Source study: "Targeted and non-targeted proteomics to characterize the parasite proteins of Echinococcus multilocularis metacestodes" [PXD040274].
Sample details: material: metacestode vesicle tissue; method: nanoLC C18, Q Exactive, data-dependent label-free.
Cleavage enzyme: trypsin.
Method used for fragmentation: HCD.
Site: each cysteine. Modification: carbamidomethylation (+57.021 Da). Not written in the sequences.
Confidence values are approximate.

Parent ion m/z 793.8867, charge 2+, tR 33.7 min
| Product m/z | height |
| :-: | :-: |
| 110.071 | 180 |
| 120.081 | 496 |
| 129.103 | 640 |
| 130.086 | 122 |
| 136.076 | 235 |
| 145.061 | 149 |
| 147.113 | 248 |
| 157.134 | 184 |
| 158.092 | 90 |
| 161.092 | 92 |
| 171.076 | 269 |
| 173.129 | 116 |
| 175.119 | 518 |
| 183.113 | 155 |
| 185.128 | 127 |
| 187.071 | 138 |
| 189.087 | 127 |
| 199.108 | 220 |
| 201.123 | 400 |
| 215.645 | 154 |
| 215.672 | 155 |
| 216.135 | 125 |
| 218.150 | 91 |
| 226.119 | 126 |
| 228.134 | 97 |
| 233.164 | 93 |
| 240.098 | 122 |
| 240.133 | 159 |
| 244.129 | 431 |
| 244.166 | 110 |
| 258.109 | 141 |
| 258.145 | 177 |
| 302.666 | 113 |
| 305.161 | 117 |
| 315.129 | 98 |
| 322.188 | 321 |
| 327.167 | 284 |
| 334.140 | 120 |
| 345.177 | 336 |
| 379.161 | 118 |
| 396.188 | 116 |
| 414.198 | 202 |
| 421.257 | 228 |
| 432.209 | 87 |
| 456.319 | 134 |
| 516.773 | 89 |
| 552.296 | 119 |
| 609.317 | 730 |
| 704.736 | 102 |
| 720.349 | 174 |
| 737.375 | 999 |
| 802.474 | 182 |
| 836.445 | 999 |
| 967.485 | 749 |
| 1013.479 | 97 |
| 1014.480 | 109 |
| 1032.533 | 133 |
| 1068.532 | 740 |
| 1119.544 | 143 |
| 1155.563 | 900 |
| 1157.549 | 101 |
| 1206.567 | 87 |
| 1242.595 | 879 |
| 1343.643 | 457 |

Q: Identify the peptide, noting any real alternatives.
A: SGVTSSTMVQGMVFR (high, 99%)

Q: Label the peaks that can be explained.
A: 737.375 = y6 | 836.445 = y7 | 1155.563 = y10 | 1242.595 = y11 | 967.485 = y8 | 1068.532 = y9 | 609.317 = y5 | 175.119 = y1 | 120.081 = imm F | 1343.643 = y12 | 244.129 = b3 | 201.123 = internal VT | 345.177 = b4 | 322.188 = y2 | 327.167 = b4-18 | 171.076 = internal TS-18 | 421.257 = y3 | 414.198 = b5-18 | 258.145 = internal GVT | 720.349 = y6-17 | 240.133 = internal GVT-18 | 183.113 = internal VT-18 | 145.061 = b2 | 189.087 = internal TS | 226.119 = b3-18 | 216.135 = a3 | 552.296 = y4 | 305.161 = y2-17 | 173.129 = internal VT-28 | 228.134 = internal VQ | 161.092 = internal TS-28 | 158.092 = y1-17 | 432.209 = b5

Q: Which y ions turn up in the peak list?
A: y1, y2, y3, y4, y5, y6, y7, y8, y9, y10, y11 and y12.